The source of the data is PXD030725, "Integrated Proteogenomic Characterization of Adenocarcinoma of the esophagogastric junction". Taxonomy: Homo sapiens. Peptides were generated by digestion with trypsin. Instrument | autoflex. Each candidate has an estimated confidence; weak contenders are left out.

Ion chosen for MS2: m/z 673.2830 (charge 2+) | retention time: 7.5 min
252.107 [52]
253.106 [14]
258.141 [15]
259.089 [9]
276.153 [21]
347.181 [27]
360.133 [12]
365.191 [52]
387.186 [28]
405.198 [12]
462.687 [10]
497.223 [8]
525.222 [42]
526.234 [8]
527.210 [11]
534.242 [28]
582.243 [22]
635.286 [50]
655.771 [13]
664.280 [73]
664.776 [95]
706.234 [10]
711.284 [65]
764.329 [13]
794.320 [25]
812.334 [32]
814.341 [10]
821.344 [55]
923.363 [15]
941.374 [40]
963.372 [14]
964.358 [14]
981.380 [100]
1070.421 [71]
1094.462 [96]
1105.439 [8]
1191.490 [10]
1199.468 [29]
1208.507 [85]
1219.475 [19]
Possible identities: {"HNLC[Carbamidomethyl]GETEEEK": "99%"}
Modified residues: carbamidomethylation on C4
Chemical formula: C53H84N16O23S
Calculated mass: 1344.5616 Da
Observed mass: 1344.551 Da
Residues whose order the peaks leave open: none
Annotated peaks: y8 at 981.380, y9 at 1094.462, prec-17^2+ at 664.776, y10 at 1208.507, prec-18^2+ at 664.280, b9 at 1070.421, b6 at 711.284, y7 at 821.344, b2 at 252.107, b3 at 365.191, y5 at 635.286, b4 at 525.222, b8 at 941.374, b7 at 812.334, b10 at 1199.468, y4 at 534.242, y3-18 at 387.186, b3-18 at 347.181, b7-18 at 794.320, b5 at 582.243, y2 at 276.153, y2-18 at 258.141, b8-18 at 923.363, y8-17 at 964.358, y8-18 at 963.372, y6 at 764.329, y3 at 405.198, y10-17 at 1191.490